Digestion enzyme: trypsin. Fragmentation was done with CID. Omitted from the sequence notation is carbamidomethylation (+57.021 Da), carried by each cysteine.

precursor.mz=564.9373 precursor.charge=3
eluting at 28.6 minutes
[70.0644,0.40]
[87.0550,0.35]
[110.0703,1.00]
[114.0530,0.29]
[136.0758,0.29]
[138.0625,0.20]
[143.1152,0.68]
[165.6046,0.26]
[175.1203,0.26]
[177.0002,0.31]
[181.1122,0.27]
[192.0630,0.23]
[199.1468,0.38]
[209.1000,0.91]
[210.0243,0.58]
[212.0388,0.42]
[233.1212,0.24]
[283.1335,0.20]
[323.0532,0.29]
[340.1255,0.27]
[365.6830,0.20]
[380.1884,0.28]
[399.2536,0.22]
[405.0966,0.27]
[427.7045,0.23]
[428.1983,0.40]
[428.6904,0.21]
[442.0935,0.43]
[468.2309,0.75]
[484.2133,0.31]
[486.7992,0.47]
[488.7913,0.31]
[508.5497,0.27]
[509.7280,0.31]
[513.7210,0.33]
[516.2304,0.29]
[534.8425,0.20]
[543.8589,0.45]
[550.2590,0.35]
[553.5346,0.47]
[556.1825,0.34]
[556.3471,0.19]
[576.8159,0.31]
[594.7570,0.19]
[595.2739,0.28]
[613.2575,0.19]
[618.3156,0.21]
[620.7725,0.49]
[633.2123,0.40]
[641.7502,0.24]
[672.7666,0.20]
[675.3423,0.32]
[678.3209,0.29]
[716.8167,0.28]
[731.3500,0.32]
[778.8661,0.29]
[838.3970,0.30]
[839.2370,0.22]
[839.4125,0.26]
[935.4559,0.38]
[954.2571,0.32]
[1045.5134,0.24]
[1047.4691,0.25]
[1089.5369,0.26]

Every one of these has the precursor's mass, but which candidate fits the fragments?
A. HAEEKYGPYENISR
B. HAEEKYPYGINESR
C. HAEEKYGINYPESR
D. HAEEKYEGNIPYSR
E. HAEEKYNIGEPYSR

Answer B: HAEEKYPYGINESR. Matched b and y ions: 7 for A, 11 for B, 6 for C, 6 for D and 6 for E.

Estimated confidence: 99%
Matched peaks:
- immonium H, 110.07
- b2, 209.10
- y8++, 468.23
- b7++, 428.20
- immonium P, 70.06
- y8, 935.46
- immonium N, 87.06
- y6, 675.34
- b8++, 509.73
- y7, 838.40
- y11++, 678.32
- immonium Y, 136.08
- b5, 595.27
- y1, 175.12
- y5, 618.32